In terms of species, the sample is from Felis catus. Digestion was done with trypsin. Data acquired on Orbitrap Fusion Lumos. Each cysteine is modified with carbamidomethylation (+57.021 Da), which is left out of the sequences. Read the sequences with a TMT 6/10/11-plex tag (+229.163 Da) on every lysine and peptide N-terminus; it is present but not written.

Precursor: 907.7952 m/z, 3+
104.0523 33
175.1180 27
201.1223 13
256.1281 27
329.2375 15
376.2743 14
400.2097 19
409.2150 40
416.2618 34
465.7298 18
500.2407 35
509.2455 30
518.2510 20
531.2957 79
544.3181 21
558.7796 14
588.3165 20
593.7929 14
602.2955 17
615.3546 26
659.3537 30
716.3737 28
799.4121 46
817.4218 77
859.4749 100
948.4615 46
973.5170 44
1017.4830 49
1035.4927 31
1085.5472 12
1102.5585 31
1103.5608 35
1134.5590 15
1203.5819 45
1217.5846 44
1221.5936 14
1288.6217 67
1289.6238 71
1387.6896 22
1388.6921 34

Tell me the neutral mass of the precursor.
Neutral mass = 3 × (m/z − 1.00728) = 2720.364 Da.

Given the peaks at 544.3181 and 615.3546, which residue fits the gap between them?
The peaks are 71.0365 apart, matching alanine (A) with residue mass 71.0371.

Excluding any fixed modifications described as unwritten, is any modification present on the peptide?
Yes. On the peptide: deamidation on N3.

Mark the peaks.
175.1180: y1 +R
416.2618: y4 +GAL
544.3181: y5 +Q
615.3546: y6 +A
859.4749: y8 +PF
973.5170: y9 +N
1102.5585: y10 +E
1217.5846: y11 +D
1288.6217: y12 +A
1387.6896: y13 +V
329.2375: b1 +V
531.2957: b3 +SN(deam)
588.3165: b4 +G
659.3537: b5 +A
716.3737: b6 +G
817.4218: b7 +T
948.4615: b8 +M
1035.4927: b9 +S
1134.5590: b10 +V
1221.5936: b11 +S
799.4121: b7-H2O
1017.4830: b9-H2O
1203.5819: b11-H2O
201.1223: int SL
104.0523: imm(M)
1103.5608: y10 isotope
1289.6238: y12 isotope
1388.6921: y13 isotope

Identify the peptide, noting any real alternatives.
#1 VSN(deam)GAGTMSVSLVADENPFAQGALR (prob. 98%)

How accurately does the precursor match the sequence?
The error is -0.2 ppm relative to the theoretical m/z of 907.7954.

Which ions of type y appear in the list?
y1, y4, y5, y6, y8, y9, y10, y11, y12 and y13.

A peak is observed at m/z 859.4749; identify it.
Peak at m/z 859.4749, assigned y8: the last 8 residues (PFAQGALR), charge 1+.

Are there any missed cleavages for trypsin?
None.